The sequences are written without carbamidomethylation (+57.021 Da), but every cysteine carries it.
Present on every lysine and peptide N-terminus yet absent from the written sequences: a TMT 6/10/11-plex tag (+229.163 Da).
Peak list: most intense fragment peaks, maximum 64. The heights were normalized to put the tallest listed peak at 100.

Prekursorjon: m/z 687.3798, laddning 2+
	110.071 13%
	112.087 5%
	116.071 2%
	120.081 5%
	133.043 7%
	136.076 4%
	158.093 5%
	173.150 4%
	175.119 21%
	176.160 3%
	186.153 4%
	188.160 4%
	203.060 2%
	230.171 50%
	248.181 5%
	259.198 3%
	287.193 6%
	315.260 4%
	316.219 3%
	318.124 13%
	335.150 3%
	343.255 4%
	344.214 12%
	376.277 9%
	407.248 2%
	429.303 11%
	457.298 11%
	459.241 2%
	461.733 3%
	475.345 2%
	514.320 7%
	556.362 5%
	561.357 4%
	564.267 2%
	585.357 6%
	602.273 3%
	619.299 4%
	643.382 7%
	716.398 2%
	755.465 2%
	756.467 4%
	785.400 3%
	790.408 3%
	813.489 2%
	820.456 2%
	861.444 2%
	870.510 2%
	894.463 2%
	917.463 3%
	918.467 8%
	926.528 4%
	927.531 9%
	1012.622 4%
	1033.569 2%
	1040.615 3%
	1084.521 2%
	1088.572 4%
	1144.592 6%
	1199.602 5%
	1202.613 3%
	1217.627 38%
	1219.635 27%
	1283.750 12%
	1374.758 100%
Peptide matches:
* GGIGAGLGGGLCR (prob. 99%)
Modified residues: only the fixed ones
Formula: C54[13C]4H101N18[15N]O17S
Calculated mass: 1372.7448 Da
Precursor error: +0.2 ppm
Cleavages seen: 9 of 12
Observed mass: 1372.745 Da
Stretches of unproven order: G6-L7
Interpreted peaks:
	110.071 13% "none"
	112.087 5% "imm R-NH3"
	116.071 2% "none"
	120.081 5% "none"
	133.043 7% "imm C(cam)"
	136.076 4% "none"
	158.093 5% "y_1-NH3"
	173.150 4% "none"
	175.119 21% "y_1"
	176.160 3% "none"
	186.153 4% "none"
	188.160 4% "none"
	203.060 2% "none"
	230.171 50% "tag ion"
	248.181 5% "none"
	259.198 3% "a_1"
	287.193 6% "b_1"
	315.260 4% "none"
	316.219 3% "a_2"
	318.124 13% "y_2-NH3"
	335.150 3% "y_2"
	343.255 4% "none"
	344.214 12% "b_2"
	376.277 9% "none"
	407.248 2% "none"
	429.303 11% "a_3"
	457.298 11% "b_3"
	459.241 2% "y_10++"
	461.733 3% "none"
	475.345 2% "none"
	514.320 7% "b_4"
	556.362 5% "none"
	561.357 4% "none"
	564.267 2% "none"
	585.357 6% "b_5"
	602.273 3% "y_6-NH3"
	619.299 4% "y_6"
	643.382 7% "none"
	716.398 2% "none"
	755.465 2% "b_7"
	756.467 4% "none"
	785.400 3% "none"
	790.408 3% "none"
	813.489 2% "none"
	820.456 2% "none"
	861.444 2% "none"
	870.510 2% "none"
	894.463 2% "none"
	917.463 3% "y_10"
	918.467 8% "none"
	926.528 4% "b_10"
	927.531 9% "none"
	1012.622 4% "none"
	1033.569 2% "none"
	1040.615 3% "none"
	1084.521 2% "none"
	1088.572 4% "none"
	1144.592 6% "none"
	1199.602 5% "none"
	1202.613 3% "none"
	1217.627 38% "none"
	1219.635 27% "none"
	1283.750 12% "none"
	1374.758 100% "none"

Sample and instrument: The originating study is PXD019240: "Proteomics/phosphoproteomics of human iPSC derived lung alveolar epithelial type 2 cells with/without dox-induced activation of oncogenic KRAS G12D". The analysed material came from Homo sapiens. Experimental condition: strain: iPSC line with NKX2-1 GFP and SFTPC tdTomato reporters; material: iPSC-derived alveolar epithelial type 2 cells; genotype: doxycycline-inducible KRAS G12D in AAVS1; extract: whole proteome; tmt mix: doxycycline vs vehicle. The peptides come from proteins digested with trypsin. The instrument in this experiment was Q Exactive HF-X. Fragments with a clear isotope pattern were recalculated as singly charged ions.